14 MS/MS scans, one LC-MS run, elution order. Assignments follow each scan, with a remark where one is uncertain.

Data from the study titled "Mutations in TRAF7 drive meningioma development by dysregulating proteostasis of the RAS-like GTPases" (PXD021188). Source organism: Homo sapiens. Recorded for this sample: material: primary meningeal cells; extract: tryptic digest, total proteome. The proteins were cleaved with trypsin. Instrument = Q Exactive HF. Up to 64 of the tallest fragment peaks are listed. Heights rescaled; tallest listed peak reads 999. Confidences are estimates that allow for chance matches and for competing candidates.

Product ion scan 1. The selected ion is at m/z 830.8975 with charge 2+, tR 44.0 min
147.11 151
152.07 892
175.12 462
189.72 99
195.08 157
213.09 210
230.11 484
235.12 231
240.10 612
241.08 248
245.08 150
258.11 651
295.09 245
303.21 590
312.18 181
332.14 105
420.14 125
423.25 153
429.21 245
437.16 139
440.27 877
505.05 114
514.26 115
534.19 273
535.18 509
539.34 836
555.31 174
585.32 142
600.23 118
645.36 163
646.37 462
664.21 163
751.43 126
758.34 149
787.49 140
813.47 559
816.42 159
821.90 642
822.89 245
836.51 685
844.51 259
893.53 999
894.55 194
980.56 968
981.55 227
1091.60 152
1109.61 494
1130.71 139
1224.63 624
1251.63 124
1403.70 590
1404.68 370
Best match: none found
Neutral mass: 1659.780 Da

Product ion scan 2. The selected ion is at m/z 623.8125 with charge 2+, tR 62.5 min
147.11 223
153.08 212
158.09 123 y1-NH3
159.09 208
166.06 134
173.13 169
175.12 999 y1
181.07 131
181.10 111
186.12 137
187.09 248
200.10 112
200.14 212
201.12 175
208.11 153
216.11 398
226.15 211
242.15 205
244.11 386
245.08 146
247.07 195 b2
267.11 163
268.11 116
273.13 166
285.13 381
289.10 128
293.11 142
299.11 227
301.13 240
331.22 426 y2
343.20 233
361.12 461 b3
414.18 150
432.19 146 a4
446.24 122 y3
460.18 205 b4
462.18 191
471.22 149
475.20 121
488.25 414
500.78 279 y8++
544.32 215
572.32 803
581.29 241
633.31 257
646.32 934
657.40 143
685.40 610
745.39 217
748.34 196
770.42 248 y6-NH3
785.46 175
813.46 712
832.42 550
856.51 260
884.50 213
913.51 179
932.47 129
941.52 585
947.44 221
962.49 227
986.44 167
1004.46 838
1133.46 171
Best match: MDNVLIDDRR - fair
Neutral mass: 1245.610 Da

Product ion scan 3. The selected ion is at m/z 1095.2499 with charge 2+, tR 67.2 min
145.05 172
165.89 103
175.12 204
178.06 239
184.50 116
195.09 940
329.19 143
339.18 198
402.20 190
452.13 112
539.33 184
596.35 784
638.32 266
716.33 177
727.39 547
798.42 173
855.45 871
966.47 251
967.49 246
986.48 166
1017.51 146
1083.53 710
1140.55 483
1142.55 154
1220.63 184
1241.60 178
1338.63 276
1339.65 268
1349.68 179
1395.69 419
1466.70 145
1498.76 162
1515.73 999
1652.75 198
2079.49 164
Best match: unidentified
Neutral mass: 2188.485 Da

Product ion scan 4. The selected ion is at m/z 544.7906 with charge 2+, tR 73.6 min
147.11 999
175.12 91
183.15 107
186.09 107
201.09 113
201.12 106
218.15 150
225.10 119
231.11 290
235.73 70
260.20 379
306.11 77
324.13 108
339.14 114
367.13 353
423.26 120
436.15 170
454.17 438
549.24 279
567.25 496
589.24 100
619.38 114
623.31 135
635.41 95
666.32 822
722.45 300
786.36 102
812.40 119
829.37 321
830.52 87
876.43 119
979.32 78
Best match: not identified
Neutral mass: 1087.567 Da

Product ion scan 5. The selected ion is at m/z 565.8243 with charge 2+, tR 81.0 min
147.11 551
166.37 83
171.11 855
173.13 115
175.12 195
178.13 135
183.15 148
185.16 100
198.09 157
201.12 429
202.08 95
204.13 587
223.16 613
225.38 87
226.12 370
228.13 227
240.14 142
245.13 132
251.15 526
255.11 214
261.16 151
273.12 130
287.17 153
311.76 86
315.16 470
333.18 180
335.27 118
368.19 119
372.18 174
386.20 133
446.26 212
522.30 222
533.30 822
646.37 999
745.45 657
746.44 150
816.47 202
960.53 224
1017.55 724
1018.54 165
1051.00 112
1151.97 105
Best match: no peptide assigned
Neutral mass: 1129.634 Da

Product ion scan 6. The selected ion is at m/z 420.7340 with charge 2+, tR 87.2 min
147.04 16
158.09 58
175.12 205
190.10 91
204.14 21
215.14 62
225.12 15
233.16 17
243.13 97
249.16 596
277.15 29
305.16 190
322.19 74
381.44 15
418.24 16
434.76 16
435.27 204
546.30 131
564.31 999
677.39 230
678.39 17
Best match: no reliable match
Neutral mass: 839.453 Da

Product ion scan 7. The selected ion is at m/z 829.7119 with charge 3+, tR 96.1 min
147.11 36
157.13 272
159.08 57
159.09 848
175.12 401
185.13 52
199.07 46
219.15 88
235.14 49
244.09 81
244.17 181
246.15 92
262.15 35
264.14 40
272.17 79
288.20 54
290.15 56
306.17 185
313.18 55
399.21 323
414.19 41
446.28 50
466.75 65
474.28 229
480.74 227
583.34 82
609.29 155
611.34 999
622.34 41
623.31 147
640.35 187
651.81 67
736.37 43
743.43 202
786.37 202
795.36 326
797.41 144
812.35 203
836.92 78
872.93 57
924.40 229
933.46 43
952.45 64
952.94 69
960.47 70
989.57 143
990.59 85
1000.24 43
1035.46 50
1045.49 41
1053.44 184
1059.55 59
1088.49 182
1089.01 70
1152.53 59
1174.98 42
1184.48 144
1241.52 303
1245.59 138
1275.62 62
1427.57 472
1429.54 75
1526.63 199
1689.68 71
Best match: none found
Neutral mass: 2486.114 Da

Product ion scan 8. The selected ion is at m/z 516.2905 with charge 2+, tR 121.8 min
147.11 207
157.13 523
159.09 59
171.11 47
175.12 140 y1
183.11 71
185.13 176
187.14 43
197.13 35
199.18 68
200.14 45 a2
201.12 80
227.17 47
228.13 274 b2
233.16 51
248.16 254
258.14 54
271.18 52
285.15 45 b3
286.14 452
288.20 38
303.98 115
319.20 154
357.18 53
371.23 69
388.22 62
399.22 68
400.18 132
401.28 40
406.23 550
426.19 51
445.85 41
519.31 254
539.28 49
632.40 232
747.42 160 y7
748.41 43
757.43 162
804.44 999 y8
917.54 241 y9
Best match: NLGGKSSGRR - tentative
Neutral mass: 1030.566 Da

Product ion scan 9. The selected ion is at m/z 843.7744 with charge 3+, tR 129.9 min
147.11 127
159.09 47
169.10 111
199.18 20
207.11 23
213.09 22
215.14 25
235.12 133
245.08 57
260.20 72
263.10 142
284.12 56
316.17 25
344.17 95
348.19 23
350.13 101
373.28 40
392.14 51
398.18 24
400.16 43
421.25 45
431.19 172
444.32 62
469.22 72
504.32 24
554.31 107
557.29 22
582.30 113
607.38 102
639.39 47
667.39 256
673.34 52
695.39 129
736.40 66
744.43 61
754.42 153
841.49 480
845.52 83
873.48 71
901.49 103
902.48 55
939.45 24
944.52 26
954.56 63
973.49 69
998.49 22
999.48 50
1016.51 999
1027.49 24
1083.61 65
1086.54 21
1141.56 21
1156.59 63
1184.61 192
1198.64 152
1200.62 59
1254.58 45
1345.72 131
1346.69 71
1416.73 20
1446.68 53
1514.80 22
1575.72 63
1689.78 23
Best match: not identified
Neutral mass: 2528.301 Da

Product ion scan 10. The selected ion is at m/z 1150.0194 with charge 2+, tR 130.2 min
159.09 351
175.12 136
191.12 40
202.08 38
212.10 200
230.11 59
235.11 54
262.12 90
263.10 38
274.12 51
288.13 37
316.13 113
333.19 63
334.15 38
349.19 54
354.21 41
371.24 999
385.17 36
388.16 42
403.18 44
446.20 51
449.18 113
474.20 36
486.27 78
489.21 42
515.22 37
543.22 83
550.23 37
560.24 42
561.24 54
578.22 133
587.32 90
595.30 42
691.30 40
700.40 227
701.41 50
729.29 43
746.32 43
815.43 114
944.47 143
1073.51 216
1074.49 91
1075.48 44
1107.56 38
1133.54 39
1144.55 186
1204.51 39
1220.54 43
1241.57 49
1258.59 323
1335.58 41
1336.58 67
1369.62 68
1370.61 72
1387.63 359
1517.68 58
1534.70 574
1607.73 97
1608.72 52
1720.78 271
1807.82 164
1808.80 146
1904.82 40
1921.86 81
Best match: unassigned
Neutral mass: 2298.024 Da

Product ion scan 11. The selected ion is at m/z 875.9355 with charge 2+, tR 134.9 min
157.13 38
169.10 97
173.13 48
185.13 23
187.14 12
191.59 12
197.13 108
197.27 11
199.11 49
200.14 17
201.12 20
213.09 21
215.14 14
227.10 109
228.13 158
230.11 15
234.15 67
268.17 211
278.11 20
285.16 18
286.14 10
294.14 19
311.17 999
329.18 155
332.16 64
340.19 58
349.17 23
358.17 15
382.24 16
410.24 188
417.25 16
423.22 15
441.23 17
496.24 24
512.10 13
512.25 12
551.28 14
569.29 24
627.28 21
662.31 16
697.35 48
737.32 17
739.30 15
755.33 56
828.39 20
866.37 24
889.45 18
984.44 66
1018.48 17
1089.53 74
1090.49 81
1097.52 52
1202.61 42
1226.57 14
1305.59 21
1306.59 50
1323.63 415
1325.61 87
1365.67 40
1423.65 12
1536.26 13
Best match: no reliable match
Neutral mass: 1749.856 Da

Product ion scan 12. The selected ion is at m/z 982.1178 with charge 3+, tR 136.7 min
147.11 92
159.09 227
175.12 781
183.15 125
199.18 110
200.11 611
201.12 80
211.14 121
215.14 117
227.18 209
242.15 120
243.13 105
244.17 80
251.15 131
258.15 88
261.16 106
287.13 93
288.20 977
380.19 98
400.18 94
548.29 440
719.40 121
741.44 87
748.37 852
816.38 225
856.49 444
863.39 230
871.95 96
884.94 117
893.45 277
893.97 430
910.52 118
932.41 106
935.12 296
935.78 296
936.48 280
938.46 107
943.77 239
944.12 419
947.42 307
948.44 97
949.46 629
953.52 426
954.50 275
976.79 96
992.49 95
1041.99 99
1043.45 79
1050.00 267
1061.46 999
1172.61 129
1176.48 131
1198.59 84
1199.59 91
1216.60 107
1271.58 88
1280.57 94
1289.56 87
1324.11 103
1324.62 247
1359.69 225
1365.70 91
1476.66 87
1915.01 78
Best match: not identified
Neutral mass: 2943.332 Da

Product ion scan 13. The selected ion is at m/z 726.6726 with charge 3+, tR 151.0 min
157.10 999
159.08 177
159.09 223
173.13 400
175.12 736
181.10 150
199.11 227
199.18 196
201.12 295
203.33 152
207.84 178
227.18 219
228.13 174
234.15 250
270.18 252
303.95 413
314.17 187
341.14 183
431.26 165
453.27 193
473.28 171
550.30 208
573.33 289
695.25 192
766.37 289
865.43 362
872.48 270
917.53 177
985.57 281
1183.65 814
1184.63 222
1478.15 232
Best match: not identified
Neutral mass: 2176.996 Da

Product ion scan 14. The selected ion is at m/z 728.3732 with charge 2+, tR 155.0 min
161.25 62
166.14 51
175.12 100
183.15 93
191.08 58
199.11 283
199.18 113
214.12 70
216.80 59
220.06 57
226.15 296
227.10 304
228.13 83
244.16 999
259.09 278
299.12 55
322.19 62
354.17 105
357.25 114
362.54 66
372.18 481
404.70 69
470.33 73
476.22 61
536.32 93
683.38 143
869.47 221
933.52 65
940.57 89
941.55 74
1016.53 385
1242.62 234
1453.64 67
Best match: unassigned
Neutral mass: 1454.732 Da